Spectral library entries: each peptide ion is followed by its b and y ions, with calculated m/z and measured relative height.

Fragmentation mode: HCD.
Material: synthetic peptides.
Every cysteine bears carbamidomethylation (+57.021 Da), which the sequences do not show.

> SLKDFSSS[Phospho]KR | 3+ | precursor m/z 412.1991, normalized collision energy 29
175.119	100	y1
201.123	49	b2
303.214	22	y2
339.676	11	b6^2
444.245	69	b4
517.737	38	y8^2
591.314	91	b5
678.346	15	b6
906.372	8	y7

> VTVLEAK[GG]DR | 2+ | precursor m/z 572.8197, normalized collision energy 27
175.119	6	y1
201.123	49	b2
290.146	7	y2
300.192	12	b3
413.276	7	b4
423.227	14	y6^2
523.285	12	y8^2
532.284	18	y3
542.318	3	b5
603.321	51	y4
732.363	100	y5
845.448	98	y6
944.516	92	y7
970.520	2	b8
1045.564	11	y8

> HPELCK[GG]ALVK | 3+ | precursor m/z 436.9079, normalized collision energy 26
147.113	100	y1
235.119	36	b2
246.181	69	y2
319.142	2	b5^2
336.724	6	y5^2
359.265	44	y3
364.162	25	b3
416.739	8	y6^2
430.302	98	y4
440.211	14	b6^2
473.281	7	y7^2
475.729	28	b7^2
477.246	50	b4
532.271	26	b8^2
537.802	3	y8^2
581.805	16	b9^2
586.329	87	y9^2
637.276	37	b5
672.440	38	y5
832.471	12	y6
879.414	7	b6
945.555	6	y7
950.451	8	b7

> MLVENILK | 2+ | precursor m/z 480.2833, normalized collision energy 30
147.113	6	y1
245.132	31	b2
260.197	8	y2
344.200	1	b3
358.221	2	y6^2
373.281	3	y3
414.763	2	y7^2
487.324	8	y4
616.366	27	y5
715.435	100	y6
828.519	35	y7